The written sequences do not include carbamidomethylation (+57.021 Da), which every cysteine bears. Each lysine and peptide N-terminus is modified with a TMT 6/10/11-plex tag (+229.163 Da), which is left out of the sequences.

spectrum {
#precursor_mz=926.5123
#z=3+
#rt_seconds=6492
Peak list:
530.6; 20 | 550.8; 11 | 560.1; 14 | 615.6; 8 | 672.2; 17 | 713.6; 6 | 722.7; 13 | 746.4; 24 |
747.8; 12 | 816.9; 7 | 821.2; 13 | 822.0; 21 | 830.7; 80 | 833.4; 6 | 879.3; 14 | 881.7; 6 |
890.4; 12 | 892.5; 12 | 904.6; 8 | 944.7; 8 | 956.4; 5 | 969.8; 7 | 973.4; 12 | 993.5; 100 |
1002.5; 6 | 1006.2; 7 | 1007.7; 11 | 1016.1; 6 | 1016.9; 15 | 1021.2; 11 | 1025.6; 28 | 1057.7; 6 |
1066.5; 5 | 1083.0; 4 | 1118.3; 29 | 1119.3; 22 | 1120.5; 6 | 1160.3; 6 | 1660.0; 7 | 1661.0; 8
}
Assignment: EKEVDGLLTSEPMGSPVSSK
Reliability: near certain
Mods: only the fixed ones; Calculated monoisotopic mass: 2776.5137 Da; Mass error: +0.5 ppm; Share of listed intensity explained: 53%; Bonds covered: 8 of 19; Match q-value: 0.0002; From protein: Ataxin-2-like protein (ATXN2L, Q8WWM7); Protein positions: 580-599; Precursor neutral mass: 2776.515 Da
Interpreted peaks: b5++ = 530.6; y9++ = 560.1; b7++ or y10-H2O++ = 615.6; b8++ = 672.2; b9++ = 722.7; y5 = 746.4; b11++ = 830.7; y6 = 833.4; b12++ = 879.3; y7 = 890.4; b14++ = 973.4; b15-H2O++ = 1007.7; b15++ = 1016.9; y8 = 1021.2; y9 = 1118.3; y9 iso1 = 1119.3; b11 = 1660.0; b11 iso1 = 1661.0

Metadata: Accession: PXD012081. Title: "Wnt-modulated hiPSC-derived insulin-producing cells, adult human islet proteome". Organism: Homo sapiens. Sample conditions: run type: fraction series; material: hiPSC-derived pancreatic endocrine cells and adult pancreatic islets (mixed in TMT pool); extract: basic pH reversed-phase peptide fraction. The enzyme used for digestion was trypsin. Instrument = Orbitrap Fusion; fragmentation = CID. The fragment scans are low resolution (about ±0.5 m/z).